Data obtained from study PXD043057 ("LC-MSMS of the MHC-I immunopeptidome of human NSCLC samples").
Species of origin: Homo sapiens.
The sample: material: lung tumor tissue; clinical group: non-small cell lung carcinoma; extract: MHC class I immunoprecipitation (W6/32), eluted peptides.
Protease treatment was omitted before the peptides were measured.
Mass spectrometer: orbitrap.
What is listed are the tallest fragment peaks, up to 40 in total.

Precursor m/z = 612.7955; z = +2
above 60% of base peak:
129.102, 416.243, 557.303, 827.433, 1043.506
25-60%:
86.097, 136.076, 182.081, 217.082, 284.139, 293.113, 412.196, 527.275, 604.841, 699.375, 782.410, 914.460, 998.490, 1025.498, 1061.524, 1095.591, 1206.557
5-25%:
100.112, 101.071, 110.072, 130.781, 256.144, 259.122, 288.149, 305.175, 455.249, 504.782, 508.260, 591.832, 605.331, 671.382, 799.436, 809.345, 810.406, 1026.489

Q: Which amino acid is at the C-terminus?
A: Y (tyrosine).

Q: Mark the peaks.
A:
y1: 182.081
y6: 809.345
b2: 288.149
b3: 416.243
b5: 699.375
b6: 827.433
b7: 914.460
b8: 1043.506
y2-H2O: 293.113
b6-NH3: 810.406
b8-H2O: 1025.498
b8-NH3: 1026.489
a5: 671.382
a6: 799.436
SE internal: 217.082
PW-CO internal: 256.144
PW internal: 284.139
PWQ internal: 412.196
imm Q: 101.071
imm Y: 136.076

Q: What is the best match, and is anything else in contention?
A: RMKPWQSEY - high

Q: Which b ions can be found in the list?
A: b2, b3, b5, b6, b7 and b8.